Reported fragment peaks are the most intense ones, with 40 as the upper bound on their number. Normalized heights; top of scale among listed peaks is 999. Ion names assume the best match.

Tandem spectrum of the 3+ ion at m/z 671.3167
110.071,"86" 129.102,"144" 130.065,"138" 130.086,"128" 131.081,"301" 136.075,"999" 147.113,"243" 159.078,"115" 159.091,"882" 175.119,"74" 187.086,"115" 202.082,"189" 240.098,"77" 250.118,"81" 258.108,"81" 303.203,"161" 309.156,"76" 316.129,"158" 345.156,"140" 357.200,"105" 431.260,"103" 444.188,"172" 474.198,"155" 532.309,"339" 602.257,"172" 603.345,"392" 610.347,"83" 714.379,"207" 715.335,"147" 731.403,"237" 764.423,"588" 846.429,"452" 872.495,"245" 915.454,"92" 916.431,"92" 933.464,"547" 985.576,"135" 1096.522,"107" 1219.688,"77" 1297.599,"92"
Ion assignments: {"y1": 147.11, "y3": 303.20, "y4": 431.26, "y5": 532.31, "y6": 603.35, "y7": 731.40, "y8": 846.43, "y9": 933.46, "y10": 1096.52, "y12": 1297.60, "b2": 159.08, "b3": 345.16, "b4": 474.20, "b5": 602.26, "b6": 715.34, "y1-H2O": 129.10, "y1-NH3": 130.09, "y7-NH3": 714.38, "y7-H2O++": 357.20, "y9-H2O": 915.45, "a2": 131.08, "int. SN": 202.08, "int. EQ-H2O": 240.10, "int. EQ": 258.11, "int. WE": 316.13, "int. WEQ": 444.19, "imm(Y)": 136.08, "imm(W)": 159.09}
Leading candidate: SAWEQISNYSDQATQGVK [secure, 99%]
Theoretical neutral mass: 2010.9283 Da | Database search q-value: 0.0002 | Residues the ladder does not order: S1-A2, S7-N8, G16-V17

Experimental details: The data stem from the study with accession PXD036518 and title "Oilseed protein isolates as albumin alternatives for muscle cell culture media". Conditions of this sample: organism: Glycine max; material: soybean protein isolate; extract: alkaline extraction, acid precipitation, soluble at pH 7.2, ultrafiltration 3 kDa. Protein cleavage by trypsin. Peptides were fragmented with HCD and the spectra were recorded on Orbitrap Exploris 480.